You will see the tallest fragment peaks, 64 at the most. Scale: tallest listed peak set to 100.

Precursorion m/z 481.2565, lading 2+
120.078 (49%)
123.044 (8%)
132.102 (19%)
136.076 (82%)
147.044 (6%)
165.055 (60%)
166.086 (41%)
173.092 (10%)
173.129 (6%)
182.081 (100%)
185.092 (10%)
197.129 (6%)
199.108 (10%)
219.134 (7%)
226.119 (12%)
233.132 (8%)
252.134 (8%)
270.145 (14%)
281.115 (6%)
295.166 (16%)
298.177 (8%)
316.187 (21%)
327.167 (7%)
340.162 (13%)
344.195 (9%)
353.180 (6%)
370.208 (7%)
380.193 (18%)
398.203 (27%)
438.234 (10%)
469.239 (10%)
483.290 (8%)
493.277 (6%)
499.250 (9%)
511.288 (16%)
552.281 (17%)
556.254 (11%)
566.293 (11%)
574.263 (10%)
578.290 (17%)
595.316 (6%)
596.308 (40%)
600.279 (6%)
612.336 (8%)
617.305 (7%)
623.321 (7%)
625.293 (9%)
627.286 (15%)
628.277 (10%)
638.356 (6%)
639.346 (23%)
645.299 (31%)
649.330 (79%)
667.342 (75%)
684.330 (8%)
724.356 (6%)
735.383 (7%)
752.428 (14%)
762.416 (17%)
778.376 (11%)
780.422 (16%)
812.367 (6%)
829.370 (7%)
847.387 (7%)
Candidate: TPAPTAGALY [99%]
Modifications: none; Cleavages seen: 5 of 9; Protein match: Serum response factor (SRF, P11831); Protein positions: 67-76; Order not shown by the fragments: T1-P2, P4-G7
Peak assignments:
mz,ion
136.076,imm(Y)
173.092,internal TA
182.081,y1
199.108,b2
252.134,b3-H2O
270.145,b3
295.166,y2
327.167,internal PTAG
398.203,internal PTAGA
438.234,internal PAPTA
511.288,internal PTAGAL
578.290,b7-H2O
596.308,b7
639.346,a8
649.330,b8-H2O
667.342,b8
752.428,a9
762.416,b9-H2O
780.422,b9

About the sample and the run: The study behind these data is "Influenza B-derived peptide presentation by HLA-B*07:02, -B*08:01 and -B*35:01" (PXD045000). Species: Homo sapiens. Conditions of this sample: strain: C1R.B*35:01; material: B-lymphoblastoid cells; genotype: transfected with HLA-B*35:01; treatment: uninfected; extract: HLA class I peptides immunopurified with W6/32 antibody; fraction: pool 4. The workflow contained no protease digestion step. These spectra were measured on Q Exactive.